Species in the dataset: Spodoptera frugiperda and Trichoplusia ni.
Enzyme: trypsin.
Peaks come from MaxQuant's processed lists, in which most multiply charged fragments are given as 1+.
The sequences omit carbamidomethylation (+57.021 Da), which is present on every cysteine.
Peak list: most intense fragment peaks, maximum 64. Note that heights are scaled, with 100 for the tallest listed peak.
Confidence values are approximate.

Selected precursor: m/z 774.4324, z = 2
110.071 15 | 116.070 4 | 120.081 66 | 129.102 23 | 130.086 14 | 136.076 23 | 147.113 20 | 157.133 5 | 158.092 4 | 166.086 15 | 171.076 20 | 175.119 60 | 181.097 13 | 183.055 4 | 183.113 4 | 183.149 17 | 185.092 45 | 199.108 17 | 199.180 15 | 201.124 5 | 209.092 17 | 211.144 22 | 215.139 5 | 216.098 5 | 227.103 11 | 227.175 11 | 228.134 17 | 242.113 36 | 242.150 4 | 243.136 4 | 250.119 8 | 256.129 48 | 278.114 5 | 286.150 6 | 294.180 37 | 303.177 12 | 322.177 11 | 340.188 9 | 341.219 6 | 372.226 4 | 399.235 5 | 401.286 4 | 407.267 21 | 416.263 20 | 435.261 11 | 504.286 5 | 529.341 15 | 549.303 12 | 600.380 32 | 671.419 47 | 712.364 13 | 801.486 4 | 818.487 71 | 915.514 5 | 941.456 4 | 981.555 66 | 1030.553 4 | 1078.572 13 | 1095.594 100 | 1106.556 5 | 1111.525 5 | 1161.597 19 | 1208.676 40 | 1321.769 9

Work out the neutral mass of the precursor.
The neutral mass is 1546.850 Da, from (m/z − 1.00728) × 2.

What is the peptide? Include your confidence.
EPLLNYFAALLQR 0.99

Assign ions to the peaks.
y1 +R = 175.119, y2 +Q = 303.177, y3 +L = 416.263, y4 +L = 529.341, y5 +A = 600.380, y6 +A = 671.419, y7 +F = 818.487, y8 +Y = 981.555, y9 +N = 1095.594, y10 +L = 1208.676, y11 +L = 1321.769, b2 +EP = 227.103, b3 +L = 340.188, y1-NH3 = 158.092, y2-NH3 = 286.150, y3-NH3 = 399.235, y9-NH3 = 1078.572, b2-H2O = 209.092, b3-H2O = 322.177, b4-H2O = 435.261, b5-H2O = 549.303, b6-H2O = 712.364, a2 = 199.108, internal PL-CO = 183.149, internal LL-CO = 199.180, internal PL = 211.144, internal LL = 227.175, internal LN = 228.134, internal LQ = 242.150, internal NY-CO = 250.119, internal NY = 278.114, internal LLN = 341.219, Imm-F = 120.081, Imm-Y = 136.076

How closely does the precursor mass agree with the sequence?
Calculated m/z: 774.4327; error: -0.3 ppm.

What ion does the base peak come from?
m/z 1095.594 is due to y9, that is, the last 9 residues (NYFAALLQR), charge 1+.

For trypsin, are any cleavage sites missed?
Count: 0.

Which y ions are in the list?
y1, y2, y3, y4, y5, y6, y7, y8, y9, y10 and y11.